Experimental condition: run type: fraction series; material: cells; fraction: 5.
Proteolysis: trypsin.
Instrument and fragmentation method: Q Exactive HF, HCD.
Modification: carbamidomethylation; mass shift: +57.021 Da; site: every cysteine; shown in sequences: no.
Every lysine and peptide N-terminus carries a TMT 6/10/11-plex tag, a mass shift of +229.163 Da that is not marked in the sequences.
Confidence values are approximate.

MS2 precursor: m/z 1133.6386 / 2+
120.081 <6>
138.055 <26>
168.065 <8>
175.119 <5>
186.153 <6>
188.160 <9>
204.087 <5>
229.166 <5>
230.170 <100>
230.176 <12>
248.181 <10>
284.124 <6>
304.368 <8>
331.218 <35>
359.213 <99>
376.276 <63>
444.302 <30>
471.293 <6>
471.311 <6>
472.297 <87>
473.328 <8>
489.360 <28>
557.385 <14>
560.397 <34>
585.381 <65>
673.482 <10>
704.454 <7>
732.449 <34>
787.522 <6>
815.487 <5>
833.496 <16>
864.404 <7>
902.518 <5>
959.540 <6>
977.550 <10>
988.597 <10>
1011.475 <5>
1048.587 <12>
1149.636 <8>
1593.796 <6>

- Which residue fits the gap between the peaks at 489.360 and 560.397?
  Taking the difference yields 71.037, in agreement with alanine (A), residue mass 71.037.

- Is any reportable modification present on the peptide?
  None.

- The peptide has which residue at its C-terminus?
  Lysine (K).

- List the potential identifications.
  EIIFTSGATESNNIAIK 99%

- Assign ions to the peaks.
  - 230.17: intact tag
- 359.21: b1
- 472.30: b2
- 585.38: b3
- 376.28: y1
- 331.22: a1
- 732.45: b4
- 560.40: y3
- 444.30: a2
- 489.36: y2
- 833.50: b5
- 557.39: a3
- 1048.59: b8
- 673.48: y4
- 988.60: y7
- 977.55: b7
- 1149.64: b9
- 704.45: a4
- 120.08: immonium F
- 959.54: b7-18
- 1593.80: b13
- 787.52: y5
- 902.52: b6-18
- 815.49: b5-18

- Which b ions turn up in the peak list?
  b1, b2, b3, b4, b5, b7, b8, b9 and b13.

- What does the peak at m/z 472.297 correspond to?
  For m/z 472.297, the assignment is b2: the first 2 residues (EI), charge 1+.

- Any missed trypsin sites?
  No.